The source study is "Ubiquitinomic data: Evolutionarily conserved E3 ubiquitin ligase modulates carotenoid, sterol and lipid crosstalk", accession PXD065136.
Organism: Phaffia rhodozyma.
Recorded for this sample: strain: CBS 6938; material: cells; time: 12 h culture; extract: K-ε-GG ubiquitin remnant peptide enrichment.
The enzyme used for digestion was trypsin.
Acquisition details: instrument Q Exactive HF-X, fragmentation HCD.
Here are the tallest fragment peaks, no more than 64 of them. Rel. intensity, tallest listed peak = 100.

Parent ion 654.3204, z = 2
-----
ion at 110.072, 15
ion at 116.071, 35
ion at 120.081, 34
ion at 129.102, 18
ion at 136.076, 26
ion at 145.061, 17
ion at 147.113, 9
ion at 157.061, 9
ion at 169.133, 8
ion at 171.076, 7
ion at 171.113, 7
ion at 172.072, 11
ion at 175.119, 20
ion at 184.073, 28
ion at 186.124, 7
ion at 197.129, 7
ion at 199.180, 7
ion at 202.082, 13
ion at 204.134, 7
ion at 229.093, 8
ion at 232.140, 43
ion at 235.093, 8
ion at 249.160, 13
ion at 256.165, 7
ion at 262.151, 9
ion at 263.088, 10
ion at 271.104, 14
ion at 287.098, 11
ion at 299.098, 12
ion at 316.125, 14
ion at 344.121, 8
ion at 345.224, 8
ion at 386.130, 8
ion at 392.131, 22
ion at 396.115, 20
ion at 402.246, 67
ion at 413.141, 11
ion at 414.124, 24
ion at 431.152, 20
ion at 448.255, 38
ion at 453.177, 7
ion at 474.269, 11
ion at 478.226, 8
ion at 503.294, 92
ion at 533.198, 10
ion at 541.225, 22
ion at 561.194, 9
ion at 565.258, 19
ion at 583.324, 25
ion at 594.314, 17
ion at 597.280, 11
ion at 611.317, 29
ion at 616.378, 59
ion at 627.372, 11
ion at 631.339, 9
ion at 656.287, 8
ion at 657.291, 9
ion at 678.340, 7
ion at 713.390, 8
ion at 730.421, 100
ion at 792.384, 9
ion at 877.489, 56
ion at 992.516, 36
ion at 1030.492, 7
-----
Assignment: SGGNDFNLTGLGR (very high, 99%)
Mods: none | Precursor mass error: -0.3 ppm | Intensity explained: 58% | Cleavages seen: 11 of 12 | From protein: Vacuolar atp synthase subunit d (A0A0F7SPA5) | Location: 110-122 | Observed mass: 1306.626 Da | Stretches of unproven order: S1-G2
Explained peaks: immonium F at 120.081, b2 at 145.061, GL internal at 171.113, GN internal at 172.072, y1 at 175.119, b3-H2O at 184.073, b3 at 202.082, GGN internal at 229.093, y2 at 232.140, GND internal at 287.098, b4-NH3 at 299.098, b4 at 316.125, GGND internal at 344.121, y3 at 345.224, y4 at 402.246, b5-H2O at 413.141, b5-NH3 at 414.124, b5 at 431.152, y5 at 503.294, b6-NH3 at 561.194, y6 at 616.378, y7-NH3 at 713.390, y7 at 730.421, y8 at 877.489, y9 at 992.516